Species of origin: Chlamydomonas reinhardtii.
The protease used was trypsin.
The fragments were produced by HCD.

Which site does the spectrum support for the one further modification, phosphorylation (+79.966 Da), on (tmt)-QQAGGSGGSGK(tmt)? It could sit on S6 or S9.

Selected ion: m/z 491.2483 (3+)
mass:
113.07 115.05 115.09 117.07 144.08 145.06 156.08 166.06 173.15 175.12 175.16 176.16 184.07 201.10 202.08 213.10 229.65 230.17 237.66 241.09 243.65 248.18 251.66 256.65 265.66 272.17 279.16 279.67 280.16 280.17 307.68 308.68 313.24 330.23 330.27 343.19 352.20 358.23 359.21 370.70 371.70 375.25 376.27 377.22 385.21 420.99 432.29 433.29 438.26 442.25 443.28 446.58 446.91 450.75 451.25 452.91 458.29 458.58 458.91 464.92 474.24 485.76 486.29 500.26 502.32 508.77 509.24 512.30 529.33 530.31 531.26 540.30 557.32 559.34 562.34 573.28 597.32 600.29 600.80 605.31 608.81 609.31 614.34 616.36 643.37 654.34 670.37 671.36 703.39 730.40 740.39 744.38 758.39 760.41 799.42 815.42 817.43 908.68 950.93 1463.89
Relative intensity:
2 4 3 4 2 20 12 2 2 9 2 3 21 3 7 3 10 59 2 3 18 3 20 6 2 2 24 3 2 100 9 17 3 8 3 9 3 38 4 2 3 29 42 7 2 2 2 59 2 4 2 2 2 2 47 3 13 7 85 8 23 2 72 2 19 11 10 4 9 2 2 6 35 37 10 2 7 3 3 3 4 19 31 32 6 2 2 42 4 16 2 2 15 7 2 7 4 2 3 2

site: S9 | peptide: (tmt)-QQAGGSGGS(ph)GK(tmt). Supporting ion data: y3 at 600.29, b6 at 758.39 and b7 at 815.42. Fit: S9, not S6.

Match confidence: 99%
Labelled peaks: 376.27 = y1, 433.29 = y2, 600.29 = y3, 358.23 = b1, 486.29 = b2, 557.32 = b3, 614.34 = b4, 671.36 = b5, 758.39 = b6, 815.42 = b7, 502.32 = y3-H3PO4, 251.66 = y3-H3PO4(2+), 559.34 = y4-H3PO4, 280.17 = y4-H3PO4(2+), 616.36 = y5-H3PO4, 308.68 = y5-H3PO4(2+), 703.39 = y6-H3PO4, 352.20 = y6-H3PO4(2+), 760.41 = y7-H3PO4, 817.43 = y8-H3PO4, 508.77 = y10-H3PO4(2+), 540.30 = b3-NH3, 597.32 = b4-NH3, 654.34 = b5-NH3, 740.39 = b6-H2O, 330.23 = a1, 458.29 = a2, 529.33 = a3, 643.37 = a5, 730.40 = a6, 115.05 = int GG, 117.07 = int GS-CO, 145.06 = int GS, 184.07 = int GGS-H2O, 202.08 = int GGS, 230.17 = cleaved tag